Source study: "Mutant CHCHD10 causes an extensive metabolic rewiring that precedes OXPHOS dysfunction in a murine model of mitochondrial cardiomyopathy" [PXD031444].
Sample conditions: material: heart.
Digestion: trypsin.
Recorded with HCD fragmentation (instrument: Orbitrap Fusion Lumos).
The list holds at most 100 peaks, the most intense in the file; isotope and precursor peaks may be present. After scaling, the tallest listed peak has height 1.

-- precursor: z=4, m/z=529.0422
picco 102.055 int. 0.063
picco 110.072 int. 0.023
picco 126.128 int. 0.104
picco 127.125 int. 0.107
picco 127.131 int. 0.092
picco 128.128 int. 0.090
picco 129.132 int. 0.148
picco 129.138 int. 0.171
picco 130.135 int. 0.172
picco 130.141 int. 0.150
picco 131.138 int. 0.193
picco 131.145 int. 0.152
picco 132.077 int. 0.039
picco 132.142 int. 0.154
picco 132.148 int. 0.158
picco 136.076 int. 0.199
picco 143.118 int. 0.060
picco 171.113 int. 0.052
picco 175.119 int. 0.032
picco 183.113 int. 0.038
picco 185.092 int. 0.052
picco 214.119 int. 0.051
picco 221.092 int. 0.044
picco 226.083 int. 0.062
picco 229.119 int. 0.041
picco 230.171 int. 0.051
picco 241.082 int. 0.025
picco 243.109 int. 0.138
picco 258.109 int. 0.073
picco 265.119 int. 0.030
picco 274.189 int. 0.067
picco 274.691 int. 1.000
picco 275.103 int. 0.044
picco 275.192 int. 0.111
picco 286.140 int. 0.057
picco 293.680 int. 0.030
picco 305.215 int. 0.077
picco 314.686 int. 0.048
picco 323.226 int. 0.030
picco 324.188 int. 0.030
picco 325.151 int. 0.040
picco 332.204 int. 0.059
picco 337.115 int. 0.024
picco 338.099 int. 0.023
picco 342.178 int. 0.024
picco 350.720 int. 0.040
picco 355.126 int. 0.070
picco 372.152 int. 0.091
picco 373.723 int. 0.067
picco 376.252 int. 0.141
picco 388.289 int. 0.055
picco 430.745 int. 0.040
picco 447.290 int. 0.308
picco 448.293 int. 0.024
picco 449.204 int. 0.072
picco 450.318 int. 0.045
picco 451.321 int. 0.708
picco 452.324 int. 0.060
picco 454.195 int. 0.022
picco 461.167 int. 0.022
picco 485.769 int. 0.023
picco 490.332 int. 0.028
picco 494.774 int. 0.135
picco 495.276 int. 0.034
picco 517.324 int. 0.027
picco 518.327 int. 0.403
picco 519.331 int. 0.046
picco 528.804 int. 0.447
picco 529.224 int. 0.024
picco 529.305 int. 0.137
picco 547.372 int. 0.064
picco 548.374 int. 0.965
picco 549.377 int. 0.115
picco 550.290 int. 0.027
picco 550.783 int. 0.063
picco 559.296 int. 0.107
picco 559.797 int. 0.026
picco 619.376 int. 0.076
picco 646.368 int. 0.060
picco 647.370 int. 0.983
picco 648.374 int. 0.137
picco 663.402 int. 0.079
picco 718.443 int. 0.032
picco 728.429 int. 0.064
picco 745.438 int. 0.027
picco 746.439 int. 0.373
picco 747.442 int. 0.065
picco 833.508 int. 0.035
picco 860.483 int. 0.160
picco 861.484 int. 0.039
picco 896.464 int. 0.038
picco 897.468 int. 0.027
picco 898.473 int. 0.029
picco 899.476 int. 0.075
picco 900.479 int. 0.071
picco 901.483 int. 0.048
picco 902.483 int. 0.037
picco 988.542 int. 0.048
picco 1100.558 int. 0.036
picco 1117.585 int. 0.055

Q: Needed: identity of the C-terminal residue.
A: Lysine, K.

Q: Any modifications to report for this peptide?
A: Yes. The peptide carries the following: a TMTpro tag on the N-terminus and a TMTpro tag on K14.

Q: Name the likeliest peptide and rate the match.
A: [TMTpro]-AAAEVNQEYGLDPK[TMTpro] - 99%

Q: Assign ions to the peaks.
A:
102.055 → Imm-E
126.128 → reporter
127.125 → reporter
127.131 → reporter
128.128 → reporter
129.132 → reporter
129.138 → reporter
130.135 → reporter
130.141 → reporter
131.138 → reporter
131.145 → reporter
132.142 → reporter
132.148 → reporter
136.076 → Imm-Y
143.118 → internal-GL-28
171.113 → internal-GL
214.119 → internal-VN
221.092 → internal-YG
229.119 → internal-EV
243.109 → internal-NQ
258.109 → internal-QE
274.691 → y2(2+)
275.192 → y2(2+) isotope
286.140 → internal-GLD
305.215 → intact tag
332.204 → y3(2+)
342.178 → internal-VNQ
372.152 → internal-NQE
376.252 → b1
447.290 → b2
448.293 → b2 isotope
449.204 → internal-YGLD
451.321 → y1
452.324 → y1 isotope
490.332 → a3
518.327 → b3
519.331 → b3 isotope
548.374 → y2
549.377 → y2 isotope
619.376 → a4
647.370 → b4
648.374 → b4 isotope
663.402 → y3
718.443 → a5
728.429 → b5-18
746.439 → b5
747.442 → b5 isotope
833.508 → y5
860.483 → b6
861.484 → b6 isotope
988.542 → b7
1100.558 → b8-17
1117.585 → b8

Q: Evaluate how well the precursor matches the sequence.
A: Referenced to the computed m/z of 529.0410, the error is +2.3 ppm.

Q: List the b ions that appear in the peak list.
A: b1, b2, b3, b4, b5, b6, b7 and b8.

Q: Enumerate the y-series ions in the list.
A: y1, y2, y3 and y5.

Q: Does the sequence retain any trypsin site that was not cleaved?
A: None.